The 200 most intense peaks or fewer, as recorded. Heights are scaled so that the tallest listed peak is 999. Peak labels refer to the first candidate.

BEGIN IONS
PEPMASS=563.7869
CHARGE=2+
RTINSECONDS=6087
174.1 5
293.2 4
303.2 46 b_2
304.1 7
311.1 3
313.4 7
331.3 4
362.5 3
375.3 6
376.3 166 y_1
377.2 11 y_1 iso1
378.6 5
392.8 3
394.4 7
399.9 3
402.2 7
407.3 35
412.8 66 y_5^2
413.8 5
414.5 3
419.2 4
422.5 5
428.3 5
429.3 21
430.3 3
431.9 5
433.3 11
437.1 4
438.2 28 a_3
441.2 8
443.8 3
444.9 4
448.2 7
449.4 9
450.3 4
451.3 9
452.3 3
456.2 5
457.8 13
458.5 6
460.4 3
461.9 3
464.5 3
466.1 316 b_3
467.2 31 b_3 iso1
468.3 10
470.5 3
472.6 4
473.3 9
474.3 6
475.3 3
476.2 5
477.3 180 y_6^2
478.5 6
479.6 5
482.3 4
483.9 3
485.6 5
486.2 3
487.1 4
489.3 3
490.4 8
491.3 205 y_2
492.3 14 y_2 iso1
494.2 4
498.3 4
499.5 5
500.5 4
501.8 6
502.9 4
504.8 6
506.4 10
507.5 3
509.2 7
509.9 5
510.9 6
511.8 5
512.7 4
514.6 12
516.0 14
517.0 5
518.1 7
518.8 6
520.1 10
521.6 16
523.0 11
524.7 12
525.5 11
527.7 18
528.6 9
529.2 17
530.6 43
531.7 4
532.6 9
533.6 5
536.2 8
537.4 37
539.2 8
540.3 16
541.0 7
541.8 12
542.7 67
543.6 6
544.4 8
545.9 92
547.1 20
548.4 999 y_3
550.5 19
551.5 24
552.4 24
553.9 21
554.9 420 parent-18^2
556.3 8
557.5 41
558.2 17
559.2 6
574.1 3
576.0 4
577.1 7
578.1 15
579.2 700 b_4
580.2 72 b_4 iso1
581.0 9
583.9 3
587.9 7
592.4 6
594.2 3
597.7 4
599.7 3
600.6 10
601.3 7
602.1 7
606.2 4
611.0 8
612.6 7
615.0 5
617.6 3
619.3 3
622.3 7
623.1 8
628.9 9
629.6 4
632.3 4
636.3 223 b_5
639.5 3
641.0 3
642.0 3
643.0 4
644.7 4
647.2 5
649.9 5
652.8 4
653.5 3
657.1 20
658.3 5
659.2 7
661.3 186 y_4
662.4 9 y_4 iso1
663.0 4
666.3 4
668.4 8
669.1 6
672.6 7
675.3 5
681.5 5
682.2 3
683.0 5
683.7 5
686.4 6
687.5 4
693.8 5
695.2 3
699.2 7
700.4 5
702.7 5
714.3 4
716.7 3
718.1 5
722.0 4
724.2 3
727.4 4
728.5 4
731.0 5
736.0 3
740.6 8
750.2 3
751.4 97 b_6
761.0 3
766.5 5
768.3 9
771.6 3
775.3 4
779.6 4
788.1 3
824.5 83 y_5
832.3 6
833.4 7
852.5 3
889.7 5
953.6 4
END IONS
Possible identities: {"[Acetyl]-MEYLGDK[TMT6plex]": "high, 99%"}
Calculated mass: 1125.5579 Da
Mass error: +1.2 ppm

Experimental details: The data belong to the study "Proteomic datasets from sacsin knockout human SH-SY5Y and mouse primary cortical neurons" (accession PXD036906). Sample source (organism): Mus musculus. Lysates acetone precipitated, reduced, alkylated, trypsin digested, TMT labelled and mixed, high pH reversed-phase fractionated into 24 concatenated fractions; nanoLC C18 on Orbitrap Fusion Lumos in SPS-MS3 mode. Digestion protease: trypsin. Fragmentation type: CID. Fragment masses are of low resolution, good to about 0.5 m/z.